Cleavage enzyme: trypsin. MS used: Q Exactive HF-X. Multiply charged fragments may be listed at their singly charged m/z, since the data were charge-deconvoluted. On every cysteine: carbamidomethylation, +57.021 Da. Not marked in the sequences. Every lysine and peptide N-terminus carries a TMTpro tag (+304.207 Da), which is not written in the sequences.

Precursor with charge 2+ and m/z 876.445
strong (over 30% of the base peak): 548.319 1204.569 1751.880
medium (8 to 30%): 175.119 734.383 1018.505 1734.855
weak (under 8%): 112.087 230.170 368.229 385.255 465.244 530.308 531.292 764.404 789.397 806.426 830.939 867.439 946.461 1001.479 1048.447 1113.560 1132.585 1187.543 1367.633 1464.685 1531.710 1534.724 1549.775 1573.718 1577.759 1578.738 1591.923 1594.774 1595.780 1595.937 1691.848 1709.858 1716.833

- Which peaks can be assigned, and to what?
  112.087: immonium R-NH3; 175.119: y1; 368.229: y3-NH3; 385.255: y3; 465.244: b1; 530.308: y4-H2O; 531.292: y4-NH3; 548.319: y4; 734.383: y6; 806.426: b4; 867.439: precursor-H2O 2+; 946.461: y8; 1001.479: b6-NH3; 1018.505: b6; 1187.543: b8-NH3; 1204.569: b8; 1367.633: b9; 1464.685: b10; 1549.775: a11; 1577.759: b11; 1751.880: precursor

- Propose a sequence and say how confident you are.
  CNARPDADYPLR (99%)

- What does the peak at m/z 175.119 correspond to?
  The identity of the m/z 175.119 peak is y1: the last residue (R), charge 1+.

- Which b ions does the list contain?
  b1, b4, b6, b8, b9, b10 and b11.

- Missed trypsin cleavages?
  Missed cleavages: none.